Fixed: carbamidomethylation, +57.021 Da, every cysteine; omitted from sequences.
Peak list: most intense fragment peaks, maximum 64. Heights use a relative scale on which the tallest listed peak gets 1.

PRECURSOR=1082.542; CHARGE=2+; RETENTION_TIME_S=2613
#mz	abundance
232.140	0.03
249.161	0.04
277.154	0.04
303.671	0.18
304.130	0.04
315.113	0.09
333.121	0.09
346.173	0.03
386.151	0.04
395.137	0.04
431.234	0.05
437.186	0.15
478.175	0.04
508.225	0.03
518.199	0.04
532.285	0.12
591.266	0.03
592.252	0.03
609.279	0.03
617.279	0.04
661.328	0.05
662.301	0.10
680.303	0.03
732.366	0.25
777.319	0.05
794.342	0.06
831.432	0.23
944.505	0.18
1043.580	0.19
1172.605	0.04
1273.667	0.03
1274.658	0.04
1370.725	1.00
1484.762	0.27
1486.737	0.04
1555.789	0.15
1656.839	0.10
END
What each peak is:
  232.140 y2
  431.234 y4
  532.285 y5
  661.328 y6
  732.366 y7
  831.432 y8
  944.505 y9
  1043.580 y10
  1172.605 y11
  1273.667 y12
  1370.725 y13
  1484.762 y14
  1555.789 y15
  1656.839 y16
  277.154 b2
  437.186 b3
  508.225 b4
  609.279 b5
  680.303 b6
  794.342 b7
  591.266 b5-18
  662.301 b6-18
  777.319 b7-17
  1486.737 b14-17
  249.161 a2
  315.113 int CAT-18
  333.121 int CAT
  395.137 int YCA
Match: IYCATANPTEVIVAETAQGR
Confidence in the match: 99%
Chemical formula: C92H150N26O32S
Explained intensity: 88%
Order not fixed by the main ion series: I1-Y2, A17-Q18, G19-R20

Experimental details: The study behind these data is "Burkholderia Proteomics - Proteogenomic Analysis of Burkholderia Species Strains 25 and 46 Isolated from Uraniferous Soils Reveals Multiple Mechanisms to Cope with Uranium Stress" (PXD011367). The sample was taken from Burkholderia sp. H5.7(2011). The enzyme used for digestion was trypsin. The experiment used Q Exactive as its mass spectrometer.